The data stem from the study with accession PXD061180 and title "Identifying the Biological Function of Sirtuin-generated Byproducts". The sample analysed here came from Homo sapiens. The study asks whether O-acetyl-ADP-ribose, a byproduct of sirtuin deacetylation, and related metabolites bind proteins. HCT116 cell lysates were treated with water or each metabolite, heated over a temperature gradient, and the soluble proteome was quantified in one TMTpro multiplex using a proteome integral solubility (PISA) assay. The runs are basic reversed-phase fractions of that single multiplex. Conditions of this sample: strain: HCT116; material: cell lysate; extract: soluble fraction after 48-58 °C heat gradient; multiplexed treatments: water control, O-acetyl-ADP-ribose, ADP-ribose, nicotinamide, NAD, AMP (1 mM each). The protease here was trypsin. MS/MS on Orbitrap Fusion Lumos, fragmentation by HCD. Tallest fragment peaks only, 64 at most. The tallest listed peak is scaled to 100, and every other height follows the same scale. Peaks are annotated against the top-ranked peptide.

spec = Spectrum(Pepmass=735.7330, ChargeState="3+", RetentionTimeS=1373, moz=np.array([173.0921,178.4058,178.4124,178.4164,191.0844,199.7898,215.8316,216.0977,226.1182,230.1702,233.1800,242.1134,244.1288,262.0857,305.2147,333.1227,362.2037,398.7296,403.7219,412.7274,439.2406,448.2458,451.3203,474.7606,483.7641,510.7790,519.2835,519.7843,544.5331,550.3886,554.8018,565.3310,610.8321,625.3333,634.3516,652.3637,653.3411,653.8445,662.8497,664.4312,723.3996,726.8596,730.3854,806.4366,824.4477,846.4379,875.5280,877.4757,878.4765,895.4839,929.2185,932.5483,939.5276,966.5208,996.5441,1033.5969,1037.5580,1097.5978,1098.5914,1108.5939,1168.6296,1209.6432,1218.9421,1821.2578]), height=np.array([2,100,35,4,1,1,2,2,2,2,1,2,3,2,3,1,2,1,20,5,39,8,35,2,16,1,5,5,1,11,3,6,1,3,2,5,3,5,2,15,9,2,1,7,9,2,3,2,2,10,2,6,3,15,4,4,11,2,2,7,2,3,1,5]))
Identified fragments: y1+ +K[TMTpro] (451.3203), y2+ +V (550.3886), y3+ +N (664.4312), y6+ +GM[Oxidation]A (939.5276), y7+ +G (996.5441), y8+ +T (1097.5978), y9+ +A (1168.6296), b2+ +[TMTpro]-PY (565.3310), b3+ +S (652.3637), b4+ +A (723.3996), b5+ +T (824.4477), b6+ +A (895.4839), b7+ +A (966.5208), b8+ +A (1037.5580), b9+ +A (1108.5939), b10+ +T (1209.6432), y6-CH4SO+ (875.5280), y7-CH4SO+ (932.5483), y8-CH4SO+ (1033.5969), b3-H2O+ (634.3516), b5-H2O+ (806.4366), b6-H2O+ (877.4757), internal-TGG (216.0977), internal-ATA-H2O (226.1182), internal-ATA (244.1288), internal-GGM[Oxidation] (262.0857), internal-M[Oxidation]AN (333.1227), whole tag (305.2147), y8+ M+1 (1098.5914)
Possible peptides:
  [TMTpro]-PYSATAAAATGGM[Oxidation]ANVK[TMTpro] | 99%
PTMs: a TMTpro tag on the N-terminus, oxidation on M13 and a TMTpro tag on K17
Calculated monoisotopic mass: 2204.1756 Da
Precursor error: +0.7 ppm
Matched intensity: 39%
Cleavages seen: 13 of 16
Source protein: DNA repair protein complementing XP-A cells (XPA, P23025)
Species: Homo sapiens